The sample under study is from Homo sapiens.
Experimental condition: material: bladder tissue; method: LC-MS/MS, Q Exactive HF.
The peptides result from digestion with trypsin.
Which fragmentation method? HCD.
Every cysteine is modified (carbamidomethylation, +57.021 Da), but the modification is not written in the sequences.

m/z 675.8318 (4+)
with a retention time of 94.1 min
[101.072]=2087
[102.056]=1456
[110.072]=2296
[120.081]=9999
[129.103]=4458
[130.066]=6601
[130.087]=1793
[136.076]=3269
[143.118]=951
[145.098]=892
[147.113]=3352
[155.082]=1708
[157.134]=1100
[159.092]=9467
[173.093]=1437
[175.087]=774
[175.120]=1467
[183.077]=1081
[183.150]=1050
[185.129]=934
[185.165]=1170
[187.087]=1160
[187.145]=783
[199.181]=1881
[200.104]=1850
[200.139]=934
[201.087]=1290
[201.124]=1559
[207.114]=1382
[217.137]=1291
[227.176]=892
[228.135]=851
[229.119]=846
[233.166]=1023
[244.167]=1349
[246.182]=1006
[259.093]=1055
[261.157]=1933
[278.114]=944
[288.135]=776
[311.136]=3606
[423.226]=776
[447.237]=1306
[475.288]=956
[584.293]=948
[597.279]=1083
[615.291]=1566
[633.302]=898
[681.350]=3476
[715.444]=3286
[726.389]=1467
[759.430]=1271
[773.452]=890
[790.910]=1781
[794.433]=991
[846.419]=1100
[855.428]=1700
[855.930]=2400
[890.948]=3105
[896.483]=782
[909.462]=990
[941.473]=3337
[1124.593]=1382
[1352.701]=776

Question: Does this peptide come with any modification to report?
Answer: Negative.

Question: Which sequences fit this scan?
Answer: QAQASFWTAEEVDLSKDLPHWNK
Match probability: 99%

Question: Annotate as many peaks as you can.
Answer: 147.113 (y1) | 261.157 (y2) | 447.237 (y3) | 584.293 (y4) | 681.350 (y5) | 794.433 (y6) | 909.462 (y7) | 1124.593 (y9) | 1352.701 (y11) | 726.389 (y12++) | 790.910 (y13++) | 855.428 (y14++) | 890.948 (y15++) | 941.473 (y16++) | 200.104 (b2) | 633.302 (b6) | 129.103 (y1-H2O) | 130.087 (y1-NH3) | 846.419 (y14-H2O++) | 183.077 (b2-NH3) | 311.136 (b3-NH3) | 615.291 (b6-H2O) | 101.072 (a1) | 145.098 (internal TA-CO) | 155.082 (internal TA-H2O) | 173.093 (internal TA) | 201.087 (internal AE) | 201.124 (internal LS) | 229.119 (internal EV) | 259.093 (internal EE) | 288.135 (internal WT) | 102.056 (imm(E)) | 110.072 (imm(H)) | 120.081 (imm(F)) | 159.092 (imm(W)) | 855.930 (y14++ 13C)